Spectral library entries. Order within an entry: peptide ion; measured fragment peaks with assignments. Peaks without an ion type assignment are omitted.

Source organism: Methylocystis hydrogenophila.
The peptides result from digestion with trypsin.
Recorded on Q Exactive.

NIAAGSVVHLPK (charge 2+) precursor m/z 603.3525
84.081 | 6 (immonium K-NH3)
86.097 | 30 (immonium L/I)
110.072 | 6 (immonium H)
129.102 | 9 (y1-H2O)
130.086 | 4 (y1-NH3)
147.113 | 8 (y1)
200.139 | 100 (a2)
228.134 | 49 (b2)
244.166 | 14 (y2)
299.171 | 23 (b3)
357.250 | 4 (y3)
489.791 | 11 (y10(2+))
494.310 | 6 (y4)
836.498 | 17 (y8)
907.537 | 21 (y9)
978.573 | 43 (y10)
Confidence: very strong, 99%

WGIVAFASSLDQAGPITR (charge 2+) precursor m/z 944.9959
159.092 | 17 (immonium W)
175.119 | 19 (y1)
244.108 | 76 (b2)
270.182 | 10 (internal-GIV)
341.218 | 15 (internal-GIVA)
357.192 | 62 (b3)
456.260 | 11 (b4)
486.305 | 12 (y4)
499.304 | 12 (a5)
527.300 | 12 (b5)
543.327 | 25 (y5)
614.364 | 13 (y6)
742.422 | 37 (y7)
857.448 | 31 (y8)
970.532 | 18 (y9)
1057.563 | 39 (y10)
1144.596 | 92 (y11)
1215.634 | 89 (y12)
1362.703 | 100 (y13)
1433.740 | 95 (y14)
1532.807 | 32 (y15)
Confidence: very strong, 99%

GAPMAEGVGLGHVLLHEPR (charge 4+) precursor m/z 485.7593
173.092 | 21 (internal-AE-CO)
175.119 | 26 (y1)
195.088 | 21 (internal-GH)
201.087 | 17 (internal-AE)
201.106 | 53 (internal-PM-CO)
229.100 | 30 (internal-PM)
272.172 | 96 (y2)
401.216 | 21 (y3)
409.904 | 20 (y11(3+))
432.257 | 54 (y7(2+))
453.745 | 36 (y17(4+))
453.995 | 29 (y17(4+) iso1)
500.787 | 24 (y8(2+))
529.299 | 64 (y9(2+))
538.272 | 41 (y4)
614.353 | 100 (y11(2+))
651.356 | 31 (y5)
692.396 | 62 (y13(2+))
756.918 | 24 (y14(2+))
764.442 | 60 (y6)
792.436 | 39 (y15(2+))
863.510 | 31 (y7)
Confidence: very strong, 99%

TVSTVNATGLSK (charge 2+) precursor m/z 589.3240
86.097 | 3 (immonium L/I)
129.102 | 6 (y1-H2O)
143.118 | 40 (internal-GL-CO)
147.113 | 2 (y1)
171.113 | 40 (internal-GL)
173.129 | 100 (a2)
201.123 | 30 (b2)
234.145 | 4 (y2)
270.144 | 4 (b3-H2O)
288.155 | 3 (b3)
371.193 | 5 (b4-H2O)
404.251 | 6 (y4)
505.299 | 8 (y5)
576.336 | 4 (y6)
690.378 | 17 (y7)
789.449 | 9 (y8)
890.495 | 9 (y9)
959.508 | 3 (y10-H2O)
977.526 | 52 (y10)
Confidence: very strong, 99%

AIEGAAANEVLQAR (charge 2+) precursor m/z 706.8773
157.134 | 100 (a2)
159.077 | 13 (internal-EG-CO)
175.119 | 18 (y1)
185.128 | 63 (b2)
186.087 | 15 (internal-AN)
187.071 | 13 (internal-EG)
200.103 | 7 (internal-QA)
246.156 | 18 (y2)
258.108 | 18 (internal-EGA)
329.146 | 24 (internal-EGAA)
371.193 | 9 (b4)
374.214 | 23 (y3)
414.237 | 12 (a5)
442.230 | 12 (b5)
487.298 | 31 (y4)
513.266 | 9 (b6)
586.367 | 26 (y5)
715.410 | 22 (y6)
829.453 | 63 (y7)
900.490 | 77 (y8)
971.526 | 82 (y9)
1042.562 | 18 (y10)
1099.586 | 66 (y11)
1210.621 | 8 (y12-H2O)
1228.629 | 48 (y12)
Confidence: very strong, 99%

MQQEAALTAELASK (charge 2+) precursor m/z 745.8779
104.053 | 80 (immonium M)
129.103 | 17 (y1-H2O)
130.086 | 9 (y1-NH3)
147.113 | 15 (y1)
234.145 | 22 (y2)
240.098 | 19 (internal-QE-H2O)
243.080 | 30 (b2-NH3)
257.125 | 11 (internal-QQ)
258.108 | 21 (internal-QE)
260.106 | 100 (b2)
305.182 | 21 (y3)
329.145 | 15 (internal-QEA)
371.140 | 10 (b3-NH3)
388.164 | 27 (b3)
418.265 | 24 (y4)
517.206 | 15 (b4)
547.309 | 17 (y5)
607.326 | 29 (y12-H2O(2+))
618.346 | 25 (y6)
671.355 | 19 (y13-H2O(2+))
719.393 | 62 (y7)
832.478 | 53 (y8)
903.514 | 64 (y9)
974.550 | 67 (y10)
1103.595 | 52 (y11)
1214.632 | 31 (y12-NH3)
1231.656 | 63 (y12)
1342.695 | 11 (y13-NH3)
Confidence: very strong, 99%